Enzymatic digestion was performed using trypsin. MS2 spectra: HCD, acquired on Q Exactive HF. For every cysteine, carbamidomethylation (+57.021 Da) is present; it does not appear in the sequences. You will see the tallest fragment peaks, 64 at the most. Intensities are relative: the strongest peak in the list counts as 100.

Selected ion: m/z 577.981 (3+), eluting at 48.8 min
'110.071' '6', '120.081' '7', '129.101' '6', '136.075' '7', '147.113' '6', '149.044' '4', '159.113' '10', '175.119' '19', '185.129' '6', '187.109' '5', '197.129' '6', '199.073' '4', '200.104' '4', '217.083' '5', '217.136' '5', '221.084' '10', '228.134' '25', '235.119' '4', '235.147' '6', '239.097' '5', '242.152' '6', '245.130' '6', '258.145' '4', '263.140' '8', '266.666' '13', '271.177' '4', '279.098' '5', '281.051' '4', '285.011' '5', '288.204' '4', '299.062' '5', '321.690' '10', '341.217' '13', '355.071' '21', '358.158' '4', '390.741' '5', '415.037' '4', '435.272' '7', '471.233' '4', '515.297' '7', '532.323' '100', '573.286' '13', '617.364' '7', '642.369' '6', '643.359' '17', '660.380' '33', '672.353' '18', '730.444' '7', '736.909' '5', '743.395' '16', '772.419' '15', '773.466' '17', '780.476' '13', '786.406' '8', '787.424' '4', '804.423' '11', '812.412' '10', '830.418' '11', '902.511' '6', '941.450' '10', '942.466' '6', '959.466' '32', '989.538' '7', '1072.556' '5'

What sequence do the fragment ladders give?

Precursor neutral mass is 1730.921 Da (m/z 577.981, charge state 3+).

y series from the C-terminal end, starting value H2O + H+ (19.018):
y1 175.119: +156.101 = R
y2 288.204: +113.085 = L/I
y3 435.272: +147.068 = F
y4 532.323: +97.051 = P
y5 660.380: +128.057 = Q
y6 773.466: +113.086 = L/I
y7 902.511: +129.045 = E
y8 989.538: +87.027 = S
Whole peptide (MH+) minus the last y ion: 742.39 = a stretch that the mass alone does not identify

We read the b series from the N-terminus, starting from a proton (1.007):
b(n) 573.286: +572.279 = a stretch that the mass alone does not identify
b(n) 672.353: +99.067 = V
b(n) 743.395: +71.042 = A
b(n) 830.418: +87.023 = S
b(n) 959.466: +129.048 = E
b(n) 1072.556: +113.090 = L/I

Putting the steps together: <gap 572.279>VASELQPFLR. This is not a full sequence. L stands for leucine or isoleucine, which have the same mass.

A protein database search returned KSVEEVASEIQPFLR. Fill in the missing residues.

572.279 Da is KSVEE, whose residues add up to 572.281.
Total: 1730.920 Da calculated, 1730.921 Da from the precursor.

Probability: 99%
Matched peaks: 120.08: Imm-F, 159.11: SV-CO internal, 175.12: y1, 187.11: SV internal, 199.07: SE-H2O internal, 217.08: SE internal, 242.15: IQ internal, 245.13: PF internal, 258.15: VAS internal, 266.67: y4^2, 271.18: y2-NH3, 288.20: y2, 358.16: VEE internal, 435.27: y3, 471.23: b9-H2O^2, 515.30: y4-NH3, 532.32: y4, 573.29: b5, 643.36: y5-NH3, 660.38: y5, 672.35: b6, 743.40: b7, 773.47: y6, 812.41: b8-H2O, 830.42: b8, 902.51: y7, 941.45: b9-H2O, 959.47: b9, 989.54: y8, 1072.56: b10